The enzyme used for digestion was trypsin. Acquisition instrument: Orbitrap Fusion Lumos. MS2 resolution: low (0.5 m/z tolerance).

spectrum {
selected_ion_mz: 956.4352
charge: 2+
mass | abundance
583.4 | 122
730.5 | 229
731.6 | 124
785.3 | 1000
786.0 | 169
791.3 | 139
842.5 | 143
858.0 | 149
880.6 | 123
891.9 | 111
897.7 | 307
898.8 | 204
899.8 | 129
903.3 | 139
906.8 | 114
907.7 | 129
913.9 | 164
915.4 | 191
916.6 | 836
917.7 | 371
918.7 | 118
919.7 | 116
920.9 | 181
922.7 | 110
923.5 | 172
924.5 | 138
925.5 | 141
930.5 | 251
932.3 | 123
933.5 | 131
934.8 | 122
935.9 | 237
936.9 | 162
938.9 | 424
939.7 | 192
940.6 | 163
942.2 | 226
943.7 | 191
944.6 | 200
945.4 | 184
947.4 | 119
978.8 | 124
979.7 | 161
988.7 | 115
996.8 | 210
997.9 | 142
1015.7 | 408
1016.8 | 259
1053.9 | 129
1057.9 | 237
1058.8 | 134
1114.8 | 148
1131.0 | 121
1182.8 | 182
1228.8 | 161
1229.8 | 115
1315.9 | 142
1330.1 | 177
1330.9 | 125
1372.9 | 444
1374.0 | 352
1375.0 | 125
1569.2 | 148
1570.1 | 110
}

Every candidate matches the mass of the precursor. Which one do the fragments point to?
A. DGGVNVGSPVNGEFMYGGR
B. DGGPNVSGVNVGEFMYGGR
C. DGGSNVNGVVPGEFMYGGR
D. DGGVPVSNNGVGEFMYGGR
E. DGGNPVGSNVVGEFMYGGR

The answer is DGGNPVGSNVVGEFMYGGR, option E. Matched b and y fragment ions: 8 for A, 12 for B, 9 for C, 10 for D and 15 for E.

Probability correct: 0.99
What each peak is:
y5+ 583.4
y6+ 730.5
y8+ 916.6
y9+ 1015.7
y10+ 1114.8
y11+ 1228.8
y12+ 1315.9
y13+ 1372.9
y15++ 785.3
b10+ 897.7
b11+ 996.8
b12+ 1053.9
b13+ 1182.8
b10-NH3+ 880.6
b11-H2O+ 978.8
b11-NH3+ 979.7
y6+ M+1 731.6
b10+ M+1 898.8
y8+ M+1 917.7
b11+ M+1 997.9
y9+ M+1 1016.8
y11+ M+1 1229.8
y13+ M+1 1374.0